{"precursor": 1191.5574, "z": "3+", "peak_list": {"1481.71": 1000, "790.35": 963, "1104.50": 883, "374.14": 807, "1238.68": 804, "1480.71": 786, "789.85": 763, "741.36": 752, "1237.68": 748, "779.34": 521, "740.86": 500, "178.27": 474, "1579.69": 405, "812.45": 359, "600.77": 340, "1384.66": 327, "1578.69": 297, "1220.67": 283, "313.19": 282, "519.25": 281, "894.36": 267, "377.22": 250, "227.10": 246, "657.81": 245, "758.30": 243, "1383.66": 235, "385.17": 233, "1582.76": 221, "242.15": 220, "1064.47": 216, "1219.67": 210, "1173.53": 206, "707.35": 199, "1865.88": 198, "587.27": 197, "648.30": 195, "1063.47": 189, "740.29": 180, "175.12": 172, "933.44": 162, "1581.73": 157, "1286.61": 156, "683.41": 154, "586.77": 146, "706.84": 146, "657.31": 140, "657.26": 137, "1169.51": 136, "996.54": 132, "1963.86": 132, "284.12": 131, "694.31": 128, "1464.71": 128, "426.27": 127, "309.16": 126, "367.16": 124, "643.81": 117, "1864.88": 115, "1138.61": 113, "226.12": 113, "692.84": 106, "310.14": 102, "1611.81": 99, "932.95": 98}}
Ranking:
* LQALKEEPQTVPEM(+15.99)PGETPPLS(+79.97)PIDMESQER (confidence 0.99)
Molecular formula: C149H243N38O57PS2 | Theoretical neutral mass: 3571.6463 Da | Error: +1.1 ppm | Intensity explained: 77% | Order taken from the database: L1-Q2, K5-E6, P8-T10, P12-T18, P19-S22, P23-I24, S28-E30
Marked peaks:
175.12 → y1
519.25 → y4
648.30 → y5
779.34 → y6
894.36 → y7
1104.50 → y9
1578.69 → y13
789.85 → y13²⁺
242.15 → b2
313.19 → b3
426.27 → b4
683.41 → b6
812.45 → b7
1138.61 → b10
1237.68 → b11
1173.53 → y10-H3PO4
587.27 → y10-H3PO4²⁺
1286.61 → y11-H3PO4
643.81 → y11-H3PO4²⁺
1383.66 → y12-H3PO4
1480.71 → y13-H3PO4
740.86 → y13-H3PO4²⁺
1864.88 → y17-H3PO4
932.95 → y17-H3PO4²⁺
1219.67 → b11-H2O
226.12 → int(PQ)
227.10 → int(EP)
284.12 → int(PGE)
374.14 → int(PEM(+15.99))
385.17 → int(PGET)
657.26 → int(PEM(+15.99)PGE)
741.36 → y13-H3PO4²⁺ iso1
790.35 → y13²⁺ iso1
933.44 → y17-H3PO4²⁺ iso1
1220.67 → b11-H2O iso1
1238.68 → b11 iso1
1384.66 → y12-H3PO4 iso1
1481.71 → y13-H3PO4 iso1
1579.69 → y13 iso1
1865.88 → y17-H3PO4 iso1

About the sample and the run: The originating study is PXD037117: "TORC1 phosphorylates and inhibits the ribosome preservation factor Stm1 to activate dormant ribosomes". The study covers Saccharomyces cerevisiae and Homo sapiens. Sample details: extract: phosphopeptides (Fe(III)-IMAC enrichment). Measured on Orbitrap Fusion Lumos.